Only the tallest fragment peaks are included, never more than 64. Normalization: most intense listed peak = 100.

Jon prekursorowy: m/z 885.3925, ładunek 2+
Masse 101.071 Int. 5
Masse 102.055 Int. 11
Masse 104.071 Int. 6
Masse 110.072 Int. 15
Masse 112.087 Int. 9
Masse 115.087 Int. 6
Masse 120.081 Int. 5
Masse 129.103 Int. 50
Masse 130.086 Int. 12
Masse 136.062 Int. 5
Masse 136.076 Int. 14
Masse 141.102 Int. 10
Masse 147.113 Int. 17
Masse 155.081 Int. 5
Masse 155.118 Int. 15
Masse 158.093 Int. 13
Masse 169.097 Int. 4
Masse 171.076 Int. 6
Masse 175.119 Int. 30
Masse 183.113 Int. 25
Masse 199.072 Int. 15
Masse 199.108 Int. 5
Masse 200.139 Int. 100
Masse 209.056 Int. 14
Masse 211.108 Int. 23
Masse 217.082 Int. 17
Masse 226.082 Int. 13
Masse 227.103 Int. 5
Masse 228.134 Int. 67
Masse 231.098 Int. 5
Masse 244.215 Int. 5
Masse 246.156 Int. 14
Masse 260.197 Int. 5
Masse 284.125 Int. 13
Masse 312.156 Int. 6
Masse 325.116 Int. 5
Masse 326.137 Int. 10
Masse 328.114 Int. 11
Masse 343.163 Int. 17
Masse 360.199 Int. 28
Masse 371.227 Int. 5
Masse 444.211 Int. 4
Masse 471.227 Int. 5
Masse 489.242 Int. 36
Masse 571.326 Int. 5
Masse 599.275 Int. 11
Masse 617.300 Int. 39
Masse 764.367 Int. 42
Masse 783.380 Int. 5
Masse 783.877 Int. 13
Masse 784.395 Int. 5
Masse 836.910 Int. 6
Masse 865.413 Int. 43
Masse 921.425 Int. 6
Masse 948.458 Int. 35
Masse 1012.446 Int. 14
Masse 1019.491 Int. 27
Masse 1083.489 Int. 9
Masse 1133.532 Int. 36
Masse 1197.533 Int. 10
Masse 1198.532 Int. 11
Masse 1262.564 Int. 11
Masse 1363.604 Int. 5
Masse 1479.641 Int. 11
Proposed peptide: NLDTENAM(ox)TFQENAR
Probability correct: 99%
Molecular formula: C71H112N22O29S | Theoretical neutral mass: 1768.7686 Da | Precursor mass error: +1.0 ppm | Bond coverage: 13 of 14 | Source protein: Integrin alpha-M (ITGAM, P11215) | Measured neutral mass: 1768.770 Da | Order taken from the database: N1-L2
Fragment annotation:
Masse 101.071 Int. 5 (immonium Q)
Masse 102.055 Int. 11 (immonium E)
Masse 104.071 Int. 6 (?)
Masse 110.072 Int. 15 (?)
Masse 112.087 Int. 9 (immonium R-NH3)
Masse 115.087 Int. 6 (?)
Masse 120.081 Int. 5 (immonium F)
Masse 129.103 Int. 50 (?)
Masse 130.086 Int. 12 (?)
Masse 136.062 Int. 5 (?)
Masse 136.076 Int. 14 (?)
Masse 141.102 Int. 10 (?)
Masse 147.113 Int. 17 (?)
Masse 155.081 Int. 5 (?)
Masse 155.118 Int. 15 (?)
Masse 158.093 Int. 13 (y1-NH3)
Masse 169.097 Int. 4 (?)
Masse 171.076 Int. 6 (?)
Masse 175.119 Int. 30 (y1)
Masse 183.113 Int. 25 (?)
Masse 199.072 Int. 15 (int(DT-H2O))
Masse 199.108 Int. 5 (?)
Masse 200.139 Int. 100 (a2)
Masse 209.056 Int. 14 (?)
Masse 211.108 Int. 23 (b2-NH3)
Masse 217.082 Int. 17 (int(DT))
Masse 226.082 Int. 13 (?)
Masse 227.103 Int. 5 (?)
Masse 228.134 Int. 67 (b2)
Masse 231.098 Int. 5 (int(TE))
Masse 244.215 Int. 5 (?)
Masse 246.156 Int. 14 (y2)
Masse 260.197 Int. 5 (?)
Masse 284.125 Int. 13 (?)
Masse 312.156 Int. 6 (?)
Masse 325.116 Int. 5 (?)
Masse 326.137 Int. 10 (b3-NH3)
Masse 328.114 Int. 11 (?)
Masse 343.163 Int. 17 (b3)
Masse 360.199 Int. 28 (y3)
Masse 371.227 Int. 5 (?)
Masse 444.211 Int. 4 (b4)
Masse 471.227 Int. 5 (y4-H2O)
Masse 489.242 Int. 36 (y4)
Masse 571.326 Int. 5 (?)
Masse 599.275 Int. 11 (y10++)
Masse 617.300 Int. 39 (y5)
Masse 764.367 Int. 42 (y6)
Masse 783.380 Int. 5 (?)
Masse 783.877 Int. 13 (?)
Masse 784.395 Int. 5 (?)
Masse 836.910 Int. 6 (?)
Masse 865.413 Int. 43 (y7)
Masse 921.425 Int. 6 (?)
Masse 948.458 Int. 35 (y8-CH4SO)
Masse 1012.446 Int. 14 (y8)
Masse 1019.491 Int. 27 (y9-CH4SO)
Masse 1083.489 Int. 9 (y9)
Masse 1133.532 Int. 36 (y10-CH4SO)
Masse 1197.533 Int. 10 (y10)
Masse 1198.532 Int. 11 (y10 iso1)
Masse 1262.564 Int. 11 (?)
Masse 1363.604 Int. 5 (?)
Masse 1479.641 Int. 11 (?)

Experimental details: Species of origin: Homo sapiens. Conditions of this sample: material: primary macrophages; treatment: uninfected; time: 6 h; extract: phosphopeptide enrichment (iron affinity); method: Q Exactive positive DDA top10 HCD, 110 min gradient. Fragmentation mode: HCD.